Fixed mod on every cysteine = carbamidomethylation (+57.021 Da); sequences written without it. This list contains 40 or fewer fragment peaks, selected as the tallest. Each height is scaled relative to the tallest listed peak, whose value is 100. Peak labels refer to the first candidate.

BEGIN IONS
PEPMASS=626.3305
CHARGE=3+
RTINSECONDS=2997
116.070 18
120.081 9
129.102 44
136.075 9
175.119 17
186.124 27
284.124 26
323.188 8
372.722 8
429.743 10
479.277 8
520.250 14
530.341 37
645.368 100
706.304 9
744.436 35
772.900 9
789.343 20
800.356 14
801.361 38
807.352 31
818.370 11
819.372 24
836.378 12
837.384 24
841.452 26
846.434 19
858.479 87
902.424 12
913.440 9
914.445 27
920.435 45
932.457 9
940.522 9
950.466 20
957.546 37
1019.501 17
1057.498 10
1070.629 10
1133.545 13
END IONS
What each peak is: y1 = 175.119, y4 = 530.341, y5 = 645.368, y5^2 = 323.188, y6 = 744.436, y6^2 = 372.722, y7 = 858.479, y7^2 = 429.743, y8 = 957.546, y8^2 = 479.277, y9 = 1070.629, y13^2 = 772.900, y14^2 = 846.434, b2 = 186.124, b6 = 706.304, b7 = 807.352, b8 = 920.435, b9 = 1019.501, b10 = 1133.545, y7-NH3 = 841.452, y8-NH3 = 940.522, b7-H2O = 789.343, b8-H2O = 902.424, imm(F) = 120.081
Possible sequences:
  GKFDEETLVNVN[Deamidated]NIKR | probable, 95%
Modifications: deamidation on N12 | Chemical formula: C81H133N23O28 | Calculated mass: 1875.9690 Da | Precursor error: +0.3 ppm | Share of listed intensity explained: 66% | Backbone bonds with an ion: 10 of 15 | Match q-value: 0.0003 | Order taken from the database: G1-K2, D4-E6, N13-K15

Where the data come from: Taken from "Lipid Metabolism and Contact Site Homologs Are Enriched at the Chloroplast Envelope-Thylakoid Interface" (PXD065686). The analysed material came from Lathyrus oleraceus. Sample conditions: material: chloroplast membrane fraction; extract: sucrose gradient membrane fraction, in-gel tryptic digest. Proteolysis: trypsin. Measurements were performed with Orbitrap Eclipse as the instrument.